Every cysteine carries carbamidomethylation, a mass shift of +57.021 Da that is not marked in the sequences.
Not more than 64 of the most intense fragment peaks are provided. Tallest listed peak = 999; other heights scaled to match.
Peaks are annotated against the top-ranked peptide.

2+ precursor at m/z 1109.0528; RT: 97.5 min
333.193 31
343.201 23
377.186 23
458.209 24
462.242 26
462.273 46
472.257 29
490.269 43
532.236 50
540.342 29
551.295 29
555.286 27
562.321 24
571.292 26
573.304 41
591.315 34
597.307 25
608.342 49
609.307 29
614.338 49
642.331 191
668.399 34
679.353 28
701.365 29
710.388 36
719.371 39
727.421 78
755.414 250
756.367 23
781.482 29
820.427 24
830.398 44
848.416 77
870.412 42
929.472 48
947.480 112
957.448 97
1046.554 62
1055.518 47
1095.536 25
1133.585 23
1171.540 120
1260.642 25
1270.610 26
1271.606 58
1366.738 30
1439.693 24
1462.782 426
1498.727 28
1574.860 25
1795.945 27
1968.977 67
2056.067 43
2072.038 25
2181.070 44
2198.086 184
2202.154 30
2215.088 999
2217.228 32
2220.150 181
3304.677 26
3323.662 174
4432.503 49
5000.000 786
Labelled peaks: y2 +WK (333.193); y3 +E (462.242); y4 +F (609.307); y5 +F (756.367); y6 +N (870.412); y7 +S (957.448); y9 +DV (1171.540); y10 +V (1270.610); y12 +EV (1498.727); y17 (1968.977); b4 (377.186); b5 +L (490.269); b6 +T (591.315); b7 +Q (719.371); b8 +E (848.416); b9 +V (947.480); b10 +V (1046.554); b12 +DV (1260.642); b5-H2O (472.257); b6-H2O (573.304); b7-H2O (701.365); b8-H2O (830.398); b9-H2O (929.472); a5 (462.273); internal LTQ (343.201)
Peptide: TFAGLTQEVVDVSNFFEWK [confident, 99%]
Theoretical neutral mass: 2216.0790 Da | Matched intensity: 21% | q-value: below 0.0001 | Measured neutral mass: 2216.091 Da

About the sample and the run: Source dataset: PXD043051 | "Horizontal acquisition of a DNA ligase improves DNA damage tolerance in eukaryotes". The sample was obtained from Adineta vaga. Protein cleavage by trypsin. Acquired on timsTOF Pro.